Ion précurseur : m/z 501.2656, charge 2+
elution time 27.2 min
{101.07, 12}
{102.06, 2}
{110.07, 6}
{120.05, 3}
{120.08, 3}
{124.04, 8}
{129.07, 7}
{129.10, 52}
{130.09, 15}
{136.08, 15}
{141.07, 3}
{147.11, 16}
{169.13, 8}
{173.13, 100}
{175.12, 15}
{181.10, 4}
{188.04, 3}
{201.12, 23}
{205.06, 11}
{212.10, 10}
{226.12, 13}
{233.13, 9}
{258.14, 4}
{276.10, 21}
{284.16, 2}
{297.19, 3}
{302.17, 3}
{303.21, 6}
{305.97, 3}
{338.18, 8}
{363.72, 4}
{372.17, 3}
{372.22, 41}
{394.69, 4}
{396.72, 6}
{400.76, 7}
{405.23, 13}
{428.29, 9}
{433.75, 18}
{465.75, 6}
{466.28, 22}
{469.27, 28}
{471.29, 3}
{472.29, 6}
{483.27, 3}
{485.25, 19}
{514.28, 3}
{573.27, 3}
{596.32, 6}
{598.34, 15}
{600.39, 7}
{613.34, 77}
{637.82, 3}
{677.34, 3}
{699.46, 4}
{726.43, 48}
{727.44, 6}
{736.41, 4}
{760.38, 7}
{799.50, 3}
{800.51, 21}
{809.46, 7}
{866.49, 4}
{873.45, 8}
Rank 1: AGM(ox)IFYRK (0.99)
Modifications: oxidation on M3
Elemental formula: C46H72N12O11S
Precursor error: +0.2 ppm
Explained intensity: 47%
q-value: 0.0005
From protein: Serine hydroxymethyltransferase, cytosolic (SHMT1, P34896)
Location: 264-271
Organism: Homo sapiens
Order taken from the database: none
Assigned peaks: 101.07 a2, 120.08 imm(F), 129.07 b2, 129.10 y1-H2O, 130.09 y1-NH3, 136.08 imm(Y), 147.11 y1, 212.10 b3-CH4SO, 276.10 b3, 303.21 y2, 363.72 y5++, 433.75 y7-CH4SO++, 465.75 y7++, 466.28 y3, 469.27 prec-CH4SO++, 596.32 y4-NH3, 613.34 y4, 726.43 y5, 866.49 y7-CH4SO, 873.45 y6
Probably mixed in: TVTVKVPQK (2+), giving 201.12 b2, 302.17 b3, 372.22 y3, 471.29 y4, 799.50 y7

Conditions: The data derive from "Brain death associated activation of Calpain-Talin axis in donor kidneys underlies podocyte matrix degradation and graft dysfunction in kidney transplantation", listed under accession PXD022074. In terms of species, the sample is from Homo sapiens. Conditions of this sample: run type: fraction series; material: kidney cortex biopsy, pooled; fraction: gel slice 13. The digestion used trypsin. The experiment used Q Exactive HF as its mass spectrometer.